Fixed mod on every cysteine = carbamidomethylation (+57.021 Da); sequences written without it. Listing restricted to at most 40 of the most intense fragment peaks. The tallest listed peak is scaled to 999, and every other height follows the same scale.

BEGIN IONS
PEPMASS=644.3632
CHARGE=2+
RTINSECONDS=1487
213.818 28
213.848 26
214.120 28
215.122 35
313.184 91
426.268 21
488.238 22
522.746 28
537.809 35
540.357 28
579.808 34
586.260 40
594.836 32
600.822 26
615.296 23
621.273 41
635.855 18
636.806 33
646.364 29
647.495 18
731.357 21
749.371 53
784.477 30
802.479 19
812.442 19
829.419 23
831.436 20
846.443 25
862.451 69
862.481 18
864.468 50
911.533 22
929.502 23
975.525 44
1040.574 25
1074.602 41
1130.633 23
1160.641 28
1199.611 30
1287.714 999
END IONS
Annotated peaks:
621.273,y5
749.371,y6
862.451,y7
975.525,y8
1074.602,y9
537.809,y9²⁺
594.836,y10²⁺
214.120,b2
313.184,b3
426.268,b4
911.533,b8
1040.574,b9
488.238,y4-H2O
731.357,y6-H2O
635.855,parent-NH3²⁺
1287.714,parent
Rank 1: VNVILKDEETK (secure)
Mods: none
Precursor mass error: +2.8 ppm
Intensity explained: 70%
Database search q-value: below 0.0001
Species: Flavobacterium johnsoniae
Neutral mass: 1286.712 Da
Residues whose order the peaks leave open: D7-E8, T10-K11

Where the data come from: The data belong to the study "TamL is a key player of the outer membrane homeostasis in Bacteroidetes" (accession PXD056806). The sample was prepared from Flavobacterium johnsoniae. Peptides were produced with trypsin as the protease. Run on timsTOF Pro.